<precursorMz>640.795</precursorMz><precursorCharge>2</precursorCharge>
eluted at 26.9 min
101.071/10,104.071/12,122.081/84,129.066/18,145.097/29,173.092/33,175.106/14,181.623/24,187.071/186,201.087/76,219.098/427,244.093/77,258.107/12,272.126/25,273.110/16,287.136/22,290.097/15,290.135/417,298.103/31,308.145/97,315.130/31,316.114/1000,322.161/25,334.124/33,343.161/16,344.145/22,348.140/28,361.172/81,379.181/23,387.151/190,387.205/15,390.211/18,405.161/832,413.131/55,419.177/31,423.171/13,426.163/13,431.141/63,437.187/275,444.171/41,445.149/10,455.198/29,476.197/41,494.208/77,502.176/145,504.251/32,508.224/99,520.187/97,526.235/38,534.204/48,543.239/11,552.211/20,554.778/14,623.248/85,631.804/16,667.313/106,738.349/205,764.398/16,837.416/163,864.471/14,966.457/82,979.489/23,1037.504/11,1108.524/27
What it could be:
* GADAEVAYNSAGR [99%]
Calculated mass: 1279.5793 Da
Bond coverage: 8 of 12
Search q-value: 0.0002
Observed mass: 1279.575 Da
Stretches of unproven order: G1-A2, S10-R13
Fragment matches: y4 390.211, y5 504.251, y6 667.313, y7 738.349, y8 837.416, y9 966.457, y10 1037.504, b2 129.066, b3 244.093, b4 315.130, b5 444.171, b6 543.239, y7-17^2+ 361.172, b5-18 426.163, a2 101.071, a4 287.136

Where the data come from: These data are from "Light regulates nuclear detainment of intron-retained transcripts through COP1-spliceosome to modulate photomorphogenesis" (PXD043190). Organism of origin: Arabidopsis thaliana. Peptides were generated by digestion with trypsin. Acquired on Orbitrap Fusion with HCD.